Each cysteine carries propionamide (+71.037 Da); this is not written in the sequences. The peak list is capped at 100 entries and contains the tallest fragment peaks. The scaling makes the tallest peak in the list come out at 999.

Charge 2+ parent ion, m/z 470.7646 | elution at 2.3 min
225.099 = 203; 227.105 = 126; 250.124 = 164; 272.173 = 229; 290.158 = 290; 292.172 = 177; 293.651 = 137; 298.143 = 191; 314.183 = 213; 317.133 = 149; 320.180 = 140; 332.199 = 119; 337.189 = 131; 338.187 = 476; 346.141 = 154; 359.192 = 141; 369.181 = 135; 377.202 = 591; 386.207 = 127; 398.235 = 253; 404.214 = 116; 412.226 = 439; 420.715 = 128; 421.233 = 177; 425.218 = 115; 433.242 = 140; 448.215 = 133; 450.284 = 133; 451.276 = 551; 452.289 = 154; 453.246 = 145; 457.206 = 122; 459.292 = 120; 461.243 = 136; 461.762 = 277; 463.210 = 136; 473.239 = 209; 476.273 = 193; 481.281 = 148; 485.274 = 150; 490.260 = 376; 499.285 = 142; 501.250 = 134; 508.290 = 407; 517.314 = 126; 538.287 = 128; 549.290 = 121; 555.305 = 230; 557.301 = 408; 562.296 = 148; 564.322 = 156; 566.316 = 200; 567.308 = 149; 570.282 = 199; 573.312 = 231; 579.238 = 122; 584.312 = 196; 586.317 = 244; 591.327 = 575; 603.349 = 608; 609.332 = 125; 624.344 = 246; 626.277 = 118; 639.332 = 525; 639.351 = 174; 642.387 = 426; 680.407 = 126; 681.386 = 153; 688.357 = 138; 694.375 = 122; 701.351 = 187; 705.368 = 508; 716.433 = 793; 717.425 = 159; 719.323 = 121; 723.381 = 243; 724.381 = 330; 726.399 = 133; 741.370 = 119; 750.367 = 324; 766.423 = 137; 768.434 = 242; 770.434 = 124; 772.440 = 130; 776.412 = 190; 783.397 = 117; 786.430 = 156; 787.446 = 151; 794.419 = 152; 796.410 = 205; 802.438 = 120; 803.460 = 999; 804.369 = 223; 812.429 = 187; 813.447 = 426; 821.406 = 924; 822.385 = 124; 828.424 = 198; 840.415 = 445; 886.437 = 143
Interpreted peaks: y4 433.24; y5 +G 490.26; y6 +L 603.35; y7 +L 716.43; y8 +S 803.46; b2 +HS 225.10; b3 +L 338.19; b5 +LG 508.29; b7 +TN 723.38; b8 +A 794.42; y3-H2O 314.18; y5-NH3 473.24; y6-NH3 586.32; b6-H2O 591.33; b7-H2O 705.37; b8-H2O 776.41; a8 766.42; precursor-H2O++ 461.76; int(LGTN) 386.21
First choice: HSLLGTNAK - confident, 99%
Mods: none | Share of listed intensity explained: 30% | Cleavages seen: 7 of 8 | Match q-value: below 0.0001 | Measured neutral mass: 939.515 Da | Residues whose order the peaks leave open: T6-N7

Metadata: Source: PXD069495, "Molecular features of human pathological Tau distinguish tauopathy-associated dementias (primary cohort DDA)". The sample derives from Homo sapiens. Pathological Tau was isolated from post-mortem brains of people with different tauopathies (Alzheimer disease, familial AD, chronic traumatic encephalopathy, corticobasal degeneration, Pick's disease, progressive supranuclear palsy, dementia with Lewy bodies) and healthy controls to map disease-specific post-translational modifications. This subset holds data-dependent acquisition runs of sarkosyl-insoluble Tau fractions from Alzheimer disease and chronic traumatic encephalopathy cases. Cortex homogenised, sarkosyl-insoluble fraction isolated by ultracentrifugation, FASP trypsin digestion with acrylamide alkylation, C18 desalting; nanoElute C18 90 min gradient on timsTOF Pro in DDA-PASEF mode. Experimental condition: material: cerebral cortex; clinical group: Alzheimer disease; extract: sarkosyl-insoluble fraction. Proteolysis: trypsin. MS/MS acquired on timsTOF Pro.